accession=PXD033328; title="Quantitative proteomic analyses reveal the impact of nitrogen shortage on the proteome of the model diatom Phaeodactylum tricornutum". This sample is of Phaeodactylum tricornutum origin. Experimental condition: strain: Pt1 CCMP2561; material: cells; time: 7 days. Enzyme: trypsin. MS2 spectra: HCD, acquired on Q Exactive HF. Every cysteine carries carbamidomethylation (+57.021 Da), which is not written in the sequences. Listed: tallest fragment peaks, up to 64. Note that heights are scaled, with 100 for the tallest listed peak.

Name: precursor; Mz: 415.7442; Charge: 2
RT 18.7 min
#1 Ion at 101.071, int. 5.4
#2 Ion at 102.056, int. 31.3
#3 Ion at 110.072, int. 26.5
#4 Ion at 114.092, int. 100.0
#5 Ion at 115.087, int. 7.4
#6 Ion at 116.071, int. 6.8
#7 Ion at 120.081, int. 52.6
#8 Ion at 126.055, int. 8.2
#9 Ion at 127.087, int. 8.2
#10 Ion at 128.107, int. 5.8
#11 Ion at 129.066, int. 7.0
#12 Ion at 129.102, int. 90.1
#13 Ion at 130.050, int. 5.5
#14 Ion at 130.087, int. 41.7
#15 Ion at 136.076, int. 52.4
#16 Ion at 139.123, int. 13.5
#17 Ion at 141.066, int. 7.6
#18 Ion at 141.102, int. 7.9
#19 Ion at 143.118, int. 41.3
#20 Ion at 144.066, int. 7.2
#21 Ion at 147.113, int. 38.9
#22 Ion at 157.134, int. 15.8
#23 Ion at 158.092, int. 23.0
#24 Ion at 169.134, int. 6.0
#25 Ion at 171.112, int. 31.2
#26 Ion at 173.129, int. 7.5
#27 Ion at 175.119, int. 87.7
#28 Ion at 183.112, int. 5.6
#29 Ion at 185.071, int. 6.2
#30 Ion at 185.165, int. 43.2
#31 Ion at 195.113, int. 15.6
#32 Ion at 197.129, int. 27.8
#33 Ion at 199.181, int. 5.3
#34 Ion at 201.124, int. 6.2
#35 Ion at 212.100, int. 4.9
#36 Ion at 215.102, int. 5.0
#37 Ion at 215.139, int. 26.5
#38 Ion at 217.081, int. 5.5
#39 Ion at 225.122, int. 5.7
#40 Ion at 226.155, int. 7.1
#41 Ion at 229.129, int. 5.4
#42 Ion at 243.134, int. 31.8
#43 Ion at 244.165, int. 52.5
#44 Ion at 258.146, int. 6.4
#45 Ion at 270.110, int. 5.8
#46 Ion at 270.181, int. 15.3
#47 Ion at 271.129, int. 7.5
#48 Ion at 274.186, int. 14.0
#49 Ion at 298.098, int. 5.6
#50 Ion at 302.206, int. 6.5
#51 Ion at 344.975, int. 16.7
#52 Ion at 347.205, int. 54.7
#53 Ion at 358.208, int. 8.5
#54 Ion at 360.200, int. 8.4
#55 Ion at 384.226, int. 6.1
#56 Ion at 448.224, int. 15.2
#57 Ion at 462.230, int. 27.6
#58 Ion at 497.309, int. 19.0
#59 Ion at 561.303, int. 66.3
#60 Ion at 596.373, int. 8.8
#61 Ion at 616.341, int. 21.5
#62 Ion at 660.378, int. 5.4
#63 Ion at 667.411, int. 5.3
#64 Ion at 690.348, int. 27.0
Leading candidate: VAVIGM(+15.99)PK
ID confidence: secure
Competing matches: none close
PTMs: oxidation on M6; Calculated monoisotopic mass: 829.4732 Da; Explained intensity: 33%; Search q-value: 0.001; Protein: Pyrophosphate--fructose 6-phosphate 1-phosphotransferase (PHATRDRAFT_55126, B7GCG9); Species: Phaeodactylum tricornutum; Precursor neutral mass: 829.474 Da
Assignments: y(1)-H2O at 129.102; y(1)-NH3 at 130.087; a(2) at 143.118; y(1) at 147.113; b(2) at 171.112; y(2)-H2O at 226.155; y(2) at 244.165; b(3) at 270.181; y(4)-CH4SO at 384.226; y(4) at 448.224; y(5)-CH4SO at 497.309; y(5) at 561.303; y(6)-CH4SO at 596.373; y(6) at 660.378; y(7)-CH4SO at 667.411